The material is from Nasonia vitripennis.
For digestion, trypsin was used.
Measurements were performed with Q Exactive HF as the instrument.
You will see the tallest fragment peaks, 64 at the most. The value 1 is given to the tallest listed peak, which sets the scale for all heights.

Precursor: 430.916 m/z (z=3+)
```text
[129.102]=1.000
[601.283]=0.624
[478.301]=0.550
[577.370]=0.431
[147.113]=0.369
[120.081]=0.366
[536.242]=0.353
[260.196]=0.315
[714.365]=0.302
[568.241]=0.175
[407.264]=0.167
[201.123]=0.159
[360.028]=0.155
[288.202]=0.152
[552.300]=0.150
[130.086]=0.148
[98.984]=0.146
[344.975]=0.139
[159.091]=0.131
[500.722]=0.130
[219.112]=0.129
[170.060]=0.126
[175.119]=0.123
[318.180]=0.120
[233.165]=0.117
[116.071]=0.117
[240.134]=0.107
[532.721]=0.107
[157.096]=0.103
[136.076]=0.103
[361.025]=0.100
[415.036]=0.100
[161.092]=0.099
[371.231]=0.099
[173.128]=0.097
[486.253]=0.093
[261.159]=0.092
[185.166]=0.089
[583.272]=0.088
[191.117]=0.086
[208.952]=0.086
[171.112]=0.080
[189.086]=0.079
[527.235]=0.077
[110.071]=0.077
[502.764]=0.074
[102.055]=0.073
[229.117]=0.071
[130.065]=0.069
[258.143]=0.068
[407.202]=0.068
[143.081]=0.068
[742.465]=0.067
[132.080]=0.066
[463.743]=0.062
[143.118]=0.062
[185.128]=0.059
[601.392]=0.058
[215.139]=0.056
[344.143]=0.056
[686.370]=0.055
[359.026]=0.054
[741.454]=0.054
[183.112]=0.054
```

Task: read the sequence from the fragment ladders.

Precursor m/z = 430.916, charge = 3+, neutral mass = 1289.726 Da.

Series: y; read from: C-terminus; start: water plus a proton (19.018):
y1 147.113: +128.095 = K
y2 260.196: +113.083 = L/I
y3 407.264: +147.068 = F
y4 478.301: +71.037 = A
y5 577.370: +99.069 = V
From the end of the y ladder to the whole peptide (MH+): 713.36 = an unresolved gap

b fragments, read from the N-terminus, starting with one proton (1.007):
b2 258.143: +257.136 = a gap consistent with A + W, or E + K, or R + T
b3 371.231: +113.088 = L/I
b4 486.253: +115.022 = D
b5 601.283: +115.030 = D
b6 714.365: +113.082 = L/I

Reading, N- to C-terminus: {257.136}LDDLVAFLK (unresolved stretches are given as masses). Each L may be isoleucine.

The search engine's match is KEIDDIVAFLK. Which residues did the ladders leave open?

257.136: KE, 257.138 by calculation
Calculated mass 1289.723 Da; observed 1289.726 Da.

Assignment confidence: almost certain, 99%
Explained peaks:
m/z 129.10: y1-H2O
m/z 601.28: b5
m/z 478.30: y4
m/z 577.37: y5
m/z 147.11: y1
m/z 120.08: Imm-F
m/z 260.20: y2
m/z 714.37: b6
m/z 407.26: y3
m/z 130.09: y1-NH3
m/z 318.18: internal-VAF
m/z 240.13: b2-H2O
m/z 371.23: b3
m/z 486.25: b4
m/z 583.27: b5-H2O
m/z 102.06: Imm-E
m/z 258.14: b2
m/z 344.14: internal-IDD
m/z 686.37: a6